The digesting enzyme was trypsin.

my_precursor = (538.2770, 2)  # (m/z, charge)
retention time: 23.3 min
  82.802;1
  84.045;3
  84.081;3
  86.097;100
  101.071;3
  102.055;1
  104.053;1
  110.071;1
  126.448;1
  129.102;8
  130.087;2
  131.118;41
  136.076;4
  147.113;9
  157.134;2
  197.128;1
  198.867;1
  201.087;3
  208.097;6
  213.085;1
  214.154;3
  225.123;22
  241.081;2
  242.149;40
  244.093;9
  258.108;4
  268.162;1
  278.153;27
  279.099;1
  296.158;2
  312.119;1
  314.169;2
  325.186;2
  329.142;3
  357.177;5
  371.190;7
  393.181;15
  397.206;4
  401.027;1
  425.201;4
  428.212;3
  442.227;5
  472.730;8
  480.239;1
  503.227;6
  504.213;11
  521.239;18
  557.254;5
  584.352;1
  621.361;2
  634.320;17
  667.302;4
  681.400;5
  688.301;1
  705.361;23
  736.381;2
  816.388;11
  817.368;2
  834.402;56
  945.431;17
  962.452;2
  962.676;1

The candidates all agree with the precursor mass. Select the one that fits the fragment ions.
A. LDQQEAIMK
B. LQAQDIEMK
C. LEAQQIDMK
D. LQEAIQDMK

D
For the b and y ions, the match counts are 5 for A, 5 for B, 7 for C and 11 for D.

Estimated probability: 99%
Fragment assignments:
m/z 147.113: y1
m/z 278.153: y2
m/z 393.181: y3
m/z 521.239: y4
m/z 634.320: y5
m/z 705.361: y6
m/z 834.402: y7
m/z 962.452: y8
m/z 242.149: b2
m/z 371.190: b3
m/z 442.227: b4
m/z 129.102: y1-18
m/z 130.087: y1-17
m/z 503.227: y4-18
m/z 504.213: y4-17
m/z 816.388: y7-18
m/z 817.368: y7-17
m/z 945.431: y8-17
m/z 472.730: y8-18^2
m/z 225.123: b2-17
m/z 425.201: b4-17
m/z 214.154: a2
m/z 201.087: internal EA
m/z 244.093: internal QD
m/z 258.108: internal QE
m/z 296.158: internal EAI-18
m/z 314.169: internal EAI
m/z 329.142: internal QEA
m/z 357.177: internal IQD
m/z 428.212: internal AIQD
m/z 84.045: immonium E-18
m/z 84.081: immonium K-17
m/z 86.097: immonium L/I
m/z 101.071: immonium Q
m/z 102.055: immonium E
m/z 104.053: immonium M